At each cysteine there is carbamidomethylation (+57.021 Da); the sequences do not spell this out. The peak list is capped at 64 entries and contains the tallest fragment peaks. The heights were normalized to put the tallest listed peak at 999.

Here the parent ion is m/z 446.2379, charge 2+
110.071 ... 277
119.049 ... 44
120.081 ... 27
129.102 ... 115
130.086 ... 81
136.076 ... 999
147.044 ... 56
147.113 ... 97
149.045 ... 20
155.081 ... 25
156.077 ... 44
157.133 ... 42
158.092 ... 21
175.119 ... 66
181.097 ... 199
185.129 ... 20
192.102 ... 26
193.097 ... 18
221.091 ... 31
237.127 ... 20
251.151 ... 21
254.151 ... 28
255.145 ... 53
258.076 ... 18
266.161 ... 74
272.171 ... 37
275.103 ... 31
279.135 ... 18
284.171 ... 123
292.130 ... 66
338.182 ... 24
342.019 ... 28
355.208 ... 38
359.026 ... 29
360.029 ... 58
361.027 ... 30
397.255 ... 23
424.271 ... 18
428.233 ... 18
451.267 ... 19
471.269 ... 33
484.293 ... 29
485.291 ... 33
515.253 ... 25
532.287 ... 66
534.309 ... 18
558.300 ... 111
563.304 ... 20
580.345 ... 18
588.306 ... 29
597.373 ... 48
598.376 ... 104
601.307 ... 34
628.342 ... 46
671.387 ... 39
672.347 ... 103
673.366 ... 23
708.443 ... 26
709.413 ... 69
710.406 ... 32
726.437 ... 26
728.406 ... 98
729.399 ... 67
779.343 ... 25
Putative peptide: YGLSAQPR
Est. probability: 99%
Elemental formula: C39H62N12O12; Monoisotopic mass: 890.4610 Da; Error: +0.3 ppm; Protein's organism: Homo sapiens
Explained peaks:
136.076	Imm-Y
158.092	y1-NH3
175.119	y1
193.097	a2
221.091	b2
255.145	y2-NH3
272.171	y2
471.269	y4
558.300	y5
671.387	y6
728.406	y7

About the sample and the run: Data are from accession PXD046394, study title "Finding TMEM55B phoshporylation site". Species of origin: Homo sapiens. Sample conditions: strain: U2OS; material: cells; genotype: TMEM55B wild type-GFP expression (adenovirus); extract: GFP pull-down, gel band, chymotrypsin digest. Instrument: Orbitrap Fusion Lumos (fragmentation by HCD).